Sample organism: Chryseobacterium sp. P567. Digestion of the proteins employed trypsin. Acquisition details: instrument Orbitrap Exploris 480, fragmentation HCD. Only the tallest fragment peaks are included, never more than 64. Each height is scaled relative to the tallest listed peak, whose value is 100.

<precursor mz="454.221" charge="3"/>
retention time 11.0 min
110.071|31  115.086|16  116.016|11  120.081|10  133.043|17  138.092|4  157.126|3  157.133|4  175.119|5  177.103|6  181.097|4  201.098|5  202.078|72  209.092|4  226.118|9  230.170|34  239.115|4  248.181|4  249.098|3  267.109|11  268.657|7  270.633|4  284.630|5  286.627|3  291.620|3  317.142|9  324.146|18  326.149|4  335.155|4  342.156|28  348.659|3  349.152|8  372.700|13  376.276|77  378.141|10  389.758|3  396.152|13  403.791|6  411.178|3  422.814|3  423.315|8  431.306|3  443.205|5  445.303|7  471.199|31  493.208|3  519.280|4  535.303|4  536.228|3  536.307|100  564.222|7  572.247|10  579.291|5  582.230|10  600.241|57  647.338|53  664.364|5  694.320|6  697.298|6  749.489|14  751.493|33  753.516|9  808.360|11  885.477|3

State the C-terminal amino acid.
K, lysine.

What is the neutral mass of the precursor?
Computed: 1359.641 Da. Method: (m/z − 1.00728) × 3.

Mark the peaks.
376.276 -> y1 +K(tmt), 536.307 -> y2 +C(cam), 268.657 -> y2(2+), 664.364 -> y3 +Q, 342.156 -> b3 +GFH, 471.199 -> b4 +E, 600.241 -> b5 +E, 697.298 -> b6 +P, 349.152 -> b6(2+), 519.280 -> y2-NH3, 647.338 -> y3-NH3, 372.700 -> y4-NH3(2+), 324.146 -> b3-H2O, 582.230 -> b5-H2O, 291.620 -> b5-H2O(2+), 177.103 -> a2, 443.205 -> a4, 572.247 -> a5, 226.118 -> int(PQ), 239.115 -> int(HE-CO), 249.098 -> int(HE-H2O), 267.109 -> int(HE), 378.141 -> int(HEE-H2O), 396.152 -> int(HEE), 493.208 -> int(HEEP), 110.071 -> immonium H, 120.081 -> immonium F, 133.043 -> immonium C(cam), 230.170 -> cleaved tag

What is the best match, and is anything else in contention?
GFHEEPQC(cam)K(tmt) - confident, 99%

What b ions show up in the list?
b3, b4, b5 and b6.